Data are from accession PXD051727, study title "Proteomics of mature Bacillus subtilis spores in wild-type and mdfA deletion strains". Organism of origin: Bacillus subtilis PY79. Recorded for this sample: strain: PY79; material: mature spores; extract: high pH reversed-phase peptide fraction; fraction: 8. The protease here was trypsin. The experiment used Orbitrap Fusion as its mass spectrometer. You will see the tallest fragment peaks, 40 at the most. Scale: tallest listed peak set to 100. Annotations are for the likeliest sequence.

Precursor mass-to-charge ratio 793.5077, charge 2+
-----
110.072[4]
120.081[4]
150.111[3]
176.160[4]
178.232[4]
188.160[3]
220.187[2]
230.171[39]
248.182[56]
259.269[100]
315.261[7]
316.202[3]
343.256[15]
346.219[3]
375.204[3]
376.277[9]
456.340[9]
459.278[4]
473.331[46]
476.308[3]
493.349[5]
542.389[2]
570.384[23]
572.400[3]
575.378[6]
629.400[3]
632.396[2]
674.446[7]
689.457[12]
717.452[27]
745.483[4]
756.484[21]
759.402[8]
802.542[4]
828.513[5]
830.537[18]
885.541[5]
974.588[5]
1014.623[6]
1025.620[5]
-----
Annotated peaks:
473.331,y2
230.171,whole tag
717.452,b4
570.384,b3
756.484,y5
830.537,b5
343.256,b1
689.457,a4
376.277,y1
456.340,b2
315.261,a1
1014.623,b7
802.542,a5
120.081,immonium F
375.204,int(LNF)
572.400,y3
542.389,a3
Likeliest peptide: (tmt)-LLNFLPSVPK(tmt) (99%)
Molecular formula: C71[13C]8H130N14[15N]2O17 | Calculated monoisotopic mass: 1585.0009 Da | Error: -0.0 ppm | Bond coverage: 8 of 9 | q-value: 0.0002 | From protein: Uncharacterized N-acetyltransferase CgeE (cgeE, P42093) | Protein positions: 53-62 | Taxon: Bacillus subtilis | Measured neutral mass: 1585.001 Da